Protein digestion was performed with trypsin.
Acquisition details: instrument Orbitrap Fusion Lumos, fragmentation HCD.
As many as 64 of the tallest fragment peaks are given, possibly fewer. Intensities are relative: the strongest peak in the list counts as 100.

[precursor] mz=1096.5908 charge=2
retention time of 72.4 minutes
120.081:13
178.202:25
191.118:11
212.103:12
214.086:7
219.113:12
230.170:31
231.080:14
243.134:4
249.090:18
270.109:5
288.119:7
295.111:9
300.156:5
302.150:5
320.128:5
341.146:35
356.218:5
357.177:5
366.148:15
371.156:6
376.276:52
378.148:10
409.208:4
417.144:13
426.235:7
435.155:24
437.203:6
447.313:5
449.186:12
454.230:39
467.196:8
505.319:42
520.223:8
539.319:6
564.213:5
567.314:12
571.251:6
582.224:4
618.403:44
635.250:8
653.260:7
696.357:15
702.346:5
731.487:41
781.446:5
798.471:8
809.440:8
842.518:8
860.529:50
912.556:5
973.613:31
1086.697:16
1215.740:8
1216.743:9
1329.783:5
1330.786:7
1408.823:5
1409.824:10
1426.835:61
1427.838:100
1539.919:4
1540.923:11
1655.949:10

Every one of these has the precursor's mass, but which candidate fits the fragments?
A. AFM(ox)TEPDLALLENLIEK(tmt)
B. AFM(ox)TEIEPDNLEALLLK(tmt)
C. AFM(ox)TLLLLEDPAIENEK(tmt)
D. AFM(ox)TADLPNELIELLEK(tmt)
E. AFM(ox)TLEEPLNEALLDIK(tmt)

AFM(ox)TADLPNELIELLEK(tmt), labeled D. Matched b and y ions: 7 for A, 4 for B, 5 for C, 15 for D and 4 for E.

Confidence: almost certain, 99%
Fragment annotation: y1 +K(tmt) = 376.276; y2 +E = 505.319; y3 +L = 618.403; y4 +L = 731.487; y5 +E = 860.529; y6 +I = 973.613; y7 +L = 1086.697; y8 +E = 1215.740; y9 +N = 1329.783; y10 +P = 1426.835; y11 +L = 1539.919; b2 +AF = 219.113; b3 +M(ox) = 366.148; b4 +T = 467.196; b6 +AD = 653.260; y5-18 = 842.518; y10-18 = 1408.823; b3-64 = 302.150; b4-18 = 449.186; b5-18 = 520.223; b6-18 = 635.250; b7-64 = 702.346; a2 = 191.118; int PN = 212.103; int M(ox)T-18 = 231.080; int EL = 243.134; int M(ox)T = 249.090; int TAD-18 = 270.109; int TAD = 288.119; int FM(ox) = 295.111; int ADL = 300.156; int M(ox)TA = 320.128; int PNE = 341.146; int ELI = 356.218; int NEL = 357.177; int M(ox)TAD = 435.155; int LPNE = 454.230; int PNELI = 567.314; int PNELIE = 696.357; imm. F = 120.081; tag ion = 230.170; y8 M+1 = 1216.743; y9 M+1 = 1330.786; y10 M+1 = 1427.838